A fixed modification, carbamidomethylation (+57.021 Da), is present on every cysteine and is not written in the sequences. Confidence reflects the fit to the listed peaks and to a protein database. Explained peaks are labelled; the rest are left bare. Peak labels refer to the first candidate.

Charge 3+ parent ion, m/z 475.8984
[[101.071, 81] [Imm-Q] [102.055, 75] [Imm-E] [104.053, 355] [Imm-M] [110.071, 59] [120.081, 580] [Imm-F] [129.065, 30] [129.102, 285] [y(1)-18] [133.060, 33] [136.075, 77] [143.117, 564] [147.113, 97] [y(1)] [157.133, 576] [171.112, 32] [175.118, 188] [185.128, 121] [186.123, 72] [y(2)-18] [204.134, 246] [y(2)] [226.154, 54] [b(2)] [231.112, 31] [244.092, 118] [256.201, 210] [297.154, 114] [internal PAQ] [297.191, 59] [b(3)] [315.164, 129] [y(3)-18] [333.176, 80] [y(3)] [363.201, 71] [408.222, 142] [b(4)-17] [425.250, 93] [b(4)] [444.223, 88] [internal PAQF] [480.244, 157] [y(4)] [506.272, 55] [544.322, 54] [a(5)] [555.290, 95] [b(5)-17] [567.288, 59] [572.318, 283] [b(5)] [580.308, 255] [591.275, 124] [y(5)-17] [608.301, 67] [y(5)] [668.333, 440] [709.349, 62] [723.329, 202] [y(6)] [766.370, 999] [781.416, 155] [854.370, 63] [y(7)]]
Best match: KPAQFMDQFEGK (high)
Modified residues: none | Molecular formula: C64H96N16O19S | Calculated mass: 1424.6758 Da | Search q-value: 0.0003 | Residues the ladder does not order: K1-P2

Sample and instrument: The sample originates from Bos taurus. Sample conditions: strain: TBL20 (BL20 infected with Theileria annulata Hissar); material: extracellular vesicles from culture supernatant; treatment: Theileria annulata infection; time: 12 hours conditioning; medium: RPMI with 20% EV-depleted fetal calf serum; extract: ultracentrifugation EV pellet, tryptic digest. Proteins were cut into peptides with trypsin. For these measurements the instrument was Q Exactive.